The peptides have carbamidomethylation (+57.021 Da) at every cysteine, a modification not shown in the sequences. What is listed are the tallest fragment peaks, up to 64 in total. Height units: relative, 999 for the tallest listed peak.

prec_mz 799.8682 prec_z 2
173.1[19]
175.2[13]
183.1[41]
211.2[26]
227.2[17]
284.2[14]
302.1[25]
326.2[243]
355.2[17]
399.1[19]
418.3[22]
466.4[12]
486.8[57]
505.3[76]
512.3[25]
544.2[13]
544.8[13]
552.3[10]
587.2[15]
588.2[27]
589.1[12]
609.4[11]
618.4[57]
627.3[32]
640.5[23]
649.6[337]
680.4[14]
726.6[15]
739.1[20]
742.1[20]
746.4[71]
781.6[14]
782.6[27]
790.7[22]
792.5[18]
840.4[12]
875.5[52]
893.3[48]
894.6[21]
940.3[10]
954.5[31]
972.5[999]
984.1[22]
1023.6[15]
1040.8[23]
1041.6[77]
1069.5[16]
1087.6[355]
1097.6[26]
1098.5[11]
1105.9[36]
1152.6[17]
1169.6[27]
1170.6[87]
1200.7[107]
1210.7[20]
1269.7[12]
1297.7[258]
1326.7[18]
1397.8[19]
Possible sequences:
#1 DGEPLDPEQLSGGER [99%]
Modifications: none; Molecular formula: C65H103N19O28; Monoisotopic mass: 1597.7220 Da; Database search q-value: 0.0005; Precursor neutral mass: 1597.722 Da; Order taken from the database: D1-E3, G12-E14
Fragment annotation: y9 at 972.5 | y10 at 1087.6 | y12(2+) at 649.6 | y12 at 1297.7 | y11 at 1200.7 | y5 at 505.3 | y7 at 746.4 | y6 at 618.4 | y9(2+) at 486.8 | y8 at 875.5 | b6 at 627.3 | y9-H2O at 954.5 | b5 at 512.3 | b3 at 302.1 | y12-H2O(2+) at 640.5 | y4 at 418.3 | y1 at 175.2

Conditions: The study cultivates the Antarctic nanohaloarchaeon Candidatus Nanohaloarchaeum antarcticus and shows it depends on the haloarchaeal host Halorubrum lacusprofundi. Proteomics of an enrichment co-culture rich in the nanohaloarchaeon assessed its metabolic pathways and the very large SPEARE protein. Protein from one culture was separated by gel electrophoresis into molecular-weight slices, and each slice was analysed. Recorded for this sample: run type: fraction series; organism: Candidatus Nanohaloarchaeum antarcticus with Halorubrum lacusprofundi (enrichment co-culture); material: cells (whole cell protein extract); extract: SDS-PAGE gel slice, in-gel trypsin digest; fraction: gel slice 175-315 kDa. Digestion enzyme: trypsin. Measurements were performed with Orbitrap Fusion Lumos as the instrument. Low-resolution MS/MS; allow 0.5 m/z on fragment masses.